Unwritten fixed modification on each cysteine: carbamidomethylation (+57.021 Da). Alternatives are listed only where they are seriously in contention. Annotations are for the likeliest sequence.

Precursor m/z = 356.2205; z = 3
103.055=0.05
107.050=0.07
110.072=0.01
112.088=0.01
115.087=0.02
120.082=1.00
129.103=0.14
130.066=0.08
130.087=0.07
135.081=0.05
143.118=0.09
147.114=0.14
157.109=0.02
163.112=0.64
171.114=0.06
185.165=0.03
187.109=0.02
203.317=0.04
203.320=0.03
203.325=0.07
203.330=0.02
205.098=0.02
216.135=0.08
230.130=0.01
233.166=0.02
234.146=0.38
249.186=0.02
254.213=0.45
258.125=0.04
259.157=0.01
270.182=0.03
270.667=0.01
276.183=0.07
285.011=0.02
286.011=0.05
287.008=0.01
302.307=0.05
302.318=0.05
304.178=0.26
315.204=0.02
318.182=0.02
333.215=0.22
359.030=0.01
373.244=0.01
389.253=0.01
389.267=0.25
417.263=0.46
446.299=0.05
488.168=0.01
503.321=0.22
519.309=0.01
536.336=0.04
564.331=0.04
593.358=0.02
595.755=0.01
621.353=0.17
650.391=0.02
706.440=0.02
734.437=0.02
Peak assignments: 147.11 = y1 +K, 234.15 = y2 +S, 333.22 = y3 +V, 446.30 = y4 +L, 503.32 = y5 +G, 650.39 = y6 +F, 304.18 = b2 +RF, 417.26 = b3 +L, 564.33 = b4 +F, 621.35 = b5 +G, 734.44 = b6 +L, 129.10 = y1-H2O, 130.09 = y1-NH3, 216.14 = y2-H2O, 315.20 = y3-H2O, 276.18 = a2, 389.27 = a3, 536.34 = a4, 593.36 = a5, 706.44 = a6, 143.12 = int. GL-CO, 171.11 = int. GL, 187.11 = int. VS, 205.10 = int. FG, 270.18 = int. GLV, 318.18 = int. LFG, 112.09 = Imm-R-NH3, 120.08 = Imm-F
Ranked matches:
1. RFLFGLVSK: 99%
Chemical formula: C52H83N13O11; Precursor error: +5.8 ppm; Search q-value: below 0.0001; Protein match: NACHT, LRR and PYD domains-containing protein 5 (NLRP5, Q647I9); Species: Bos taurus; Observed mass: 1065.640 Da; Order not fixed by the main ion series: R1-F2

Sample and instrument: The sample comes from Bos taurus. Digested with trypsin. The peptides were measured on Q Exactive.